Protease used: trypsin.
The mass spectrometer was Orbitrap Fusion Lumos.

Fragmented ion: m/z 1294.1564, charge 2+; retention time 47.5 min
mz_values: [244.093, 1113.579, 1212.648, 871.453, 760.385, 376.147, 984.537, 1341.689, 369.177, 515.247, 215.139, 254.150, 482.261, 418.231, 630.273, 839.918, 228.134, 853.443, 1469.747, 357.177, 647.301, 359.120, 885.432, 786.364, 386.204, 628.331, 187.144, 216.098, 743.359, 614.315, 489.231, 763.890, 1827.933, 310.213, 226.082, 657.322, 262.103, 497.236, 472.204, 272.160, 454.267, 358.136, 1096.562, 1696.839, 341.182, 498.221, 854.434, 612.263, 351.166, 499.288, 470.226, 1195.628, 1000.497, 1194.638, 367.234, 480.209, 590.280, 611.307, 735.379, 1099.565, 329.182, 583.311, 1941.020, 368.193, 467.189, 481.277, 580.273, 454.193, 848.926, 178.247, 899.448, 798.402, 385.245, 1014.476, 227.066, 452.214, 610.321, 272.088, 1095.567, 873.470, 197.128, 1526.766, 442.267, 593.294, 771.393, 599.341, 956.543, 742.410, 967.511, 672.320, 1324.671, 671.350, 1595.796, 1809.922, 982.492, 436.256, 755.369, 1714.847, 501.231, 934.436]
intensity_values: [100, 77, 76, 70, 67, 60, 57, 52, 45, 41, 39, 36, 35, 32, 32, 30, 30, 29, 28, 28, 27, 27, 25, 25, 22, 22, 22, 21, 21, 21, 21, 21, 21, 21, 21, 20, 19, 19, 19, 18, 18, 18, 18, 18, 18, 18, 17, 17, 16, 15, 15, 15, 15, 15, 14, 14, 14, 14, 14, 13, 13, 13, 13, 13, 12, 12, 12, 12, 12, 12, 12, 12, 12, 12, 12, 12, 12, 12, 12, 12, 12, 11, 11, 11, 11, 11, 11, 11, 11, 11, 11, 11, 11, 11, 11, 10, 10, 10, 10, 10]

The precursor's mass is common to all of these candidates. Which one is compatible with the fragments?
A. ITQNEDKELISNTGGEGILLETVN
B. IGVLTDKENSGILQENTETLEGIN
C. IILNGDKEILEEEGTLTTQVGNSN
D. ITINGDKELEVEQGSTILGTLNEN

Option: D; peptide: ITINGDKELEVEQGSTILGTLNEN. A count of matched b and y ions gives 1 for A, 1 for B, 0 for C and 25 for D.

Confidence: 0.99
What each peak is: 187.144 = a2, 197.128 = b2-18, 215.139 = b2, 228.134 = internal-IN, 244.093 = y2-18, 254.150 = internal-LGT-18, 262.103 = y2, 272.160 = internal-LGT, 310.213 = b3-18, 329.182 = internal-TIN, 357.177 = internal-VEQ, 358.136 = y3-18, 359.120 = y3-17, 376.147 = y3, 385.245 = internal-TILG, 386.204 = internal-TING, 442.267 = b4, 472.204 = y4-17, 481.277 = b5-18, 482.261 = b5-17, 489.231 = y4, 499.288 = b5, 590.280 = y5, 614.315 = b6, 630.273 = y6-17, 647.301 = y6, 671.350 = b12^2, 735.379 = b13^2, 742.410 = b7, 743.359 = y7-17, 755.369 = b14-17^2, 760.385 = y7, 763.890 = b14^2, 798.402 = b15-18^2, 848.926 = b16-18^2, 853.443 = b8-18, 854.434 = b8-17, 871.453 = b8, 873.470 = y8, 956.543 = a9, 967.511 = b9-17, 984.537 = b9, 1095.567 = b10-18, 1096.562 = b10-17, 1113.579 = b10, 1194.638 = b11-18, 1195.628 = b11-17, 1212.648 = b11, 1324.671 = b12-17, 1341.689 = b12, 1469.747 = b13, 1526.766 = b14, 1595.796 = b15-18, 1696.839 = b16-18, 1714.847 = b16, 1809.922 = b17-18, 1827.933 = b17, 1941.020 = b18